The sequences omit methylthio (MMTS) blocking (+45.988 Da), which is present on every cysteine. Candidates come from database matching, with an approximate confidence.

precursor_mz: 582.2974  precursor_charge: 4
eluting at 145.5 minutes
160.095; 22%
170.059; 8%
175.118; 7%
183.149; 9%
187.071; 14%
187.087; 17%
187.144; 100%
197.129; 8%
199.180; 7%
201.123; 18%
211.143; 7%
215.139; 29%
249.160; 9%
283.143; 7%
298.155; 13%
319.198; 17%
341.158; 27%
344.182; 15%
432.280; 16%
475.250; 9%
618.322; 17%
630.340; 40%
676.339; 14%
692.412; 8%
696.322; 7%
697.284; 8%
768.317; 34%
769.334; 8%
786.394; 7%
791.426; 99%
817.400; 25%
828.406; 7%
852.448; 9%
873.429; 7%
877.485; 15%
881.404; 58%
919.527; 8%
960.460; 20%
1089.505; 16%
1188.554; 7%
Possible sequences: {"KM(ox)YEEALWPGWKPFDITAK": "90%"}
Mods: oxidation on M2 | Chemical formula: C111H160N24O29S | Precursor mass error: +4.3 ppm | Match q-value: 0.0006 | Protein: Flavohemoprotein (YHB1, P39676) | Protein positions: 139-157 | Protein's organism: Saccharomyces cerevisiae
Fragment ions: y3 = 319.198 | y4 = 432.280 | y7 = 791.426 | y8 = 919.527 | y11++ = 630.340 | b5 = 697.284 | b6 = 768.317 | b7 = 881.404 | y2-NH3 = 201.123 | internal WPG = 341.158

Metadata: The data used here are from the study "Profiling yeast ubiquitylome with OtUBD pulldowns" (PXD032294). The sample was prepared from Saccharomyces cerevisiae. Sample conditions: material: whole cell lysate, affinity pulldown eluate; medium: YPD; time: mid-exponential phase. The peptides come from proteins digested with trypsin. Source instrument: Q Exactive.